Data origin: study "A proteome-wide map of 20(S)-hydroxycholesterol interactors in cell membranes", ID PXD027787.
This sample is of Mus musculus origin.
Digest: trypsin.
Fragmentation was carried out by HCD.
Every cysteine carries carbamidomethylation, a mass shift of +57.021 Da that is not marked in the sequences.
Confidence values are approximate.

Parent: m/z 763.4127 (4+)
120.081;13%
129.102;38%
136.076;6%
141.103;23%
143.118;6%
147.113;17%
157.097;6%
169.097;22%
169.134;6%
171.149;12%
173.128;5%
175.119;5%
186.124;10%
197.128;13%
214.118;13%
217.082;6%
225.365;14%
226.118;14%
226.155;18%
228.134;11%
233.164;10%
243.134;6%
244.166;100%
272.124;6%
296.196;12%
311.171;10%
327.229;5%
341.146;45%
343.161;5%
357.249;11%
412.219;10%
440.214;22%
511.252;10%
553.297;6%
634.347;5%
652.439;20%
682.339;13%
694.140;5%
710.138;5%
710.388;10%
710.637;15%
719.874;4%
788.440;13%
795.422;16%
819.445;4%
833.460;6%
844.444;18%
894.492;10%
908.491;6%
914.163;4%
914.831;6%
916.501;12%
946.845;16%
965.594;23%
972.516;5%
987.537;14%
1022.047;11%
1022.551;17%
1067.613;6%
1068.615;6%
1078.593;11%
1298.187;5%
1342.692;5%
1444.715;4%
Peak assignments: 147.113 -> y1 +K, 244.166 -> y2 +P, 357.249 -> y3 +I, 652.439 -> y6 +PVV, 844.444 -> y16²⁺, 908.491 -> y17²⁺ +K, 972.516 -> y18²⁺ +Q, 1022.047 -> y19²⁺ +V, 1078.593 -> y20²⁺ +L, 914.163 -> y26³⁺, 710.138 -> y27⁴⁺ +P, 214.118 -> b2 +[Carbamyl]-GL, 311.171 -> b3 +P, 129.102 -> y1-H2O, 226.155 -> y2-H2O, 186.124 -> a2, 226.118 -> int PAG, 272.124 -> int GDV, 296.196 -> int PVV, 341.146 -> int PAGD, 343.161 -> int AGDV, 440.214 -> int PAGDV, 553.297 -> int PAGDVL, 710.388 -> y27⁴⁺ 13C, 710.637 -> y27⁴⁺ 13C2, 1022.551 -> y19²⁺ 13C
Best match: [Carbamyl]-GLPAGDVLELVQKPHEGPGEM[Oxidation]GKPVVIPK
Est. probability: 0.35
Other possibilities: something else 0.65
Precursor neutral mass: 3049.622 Da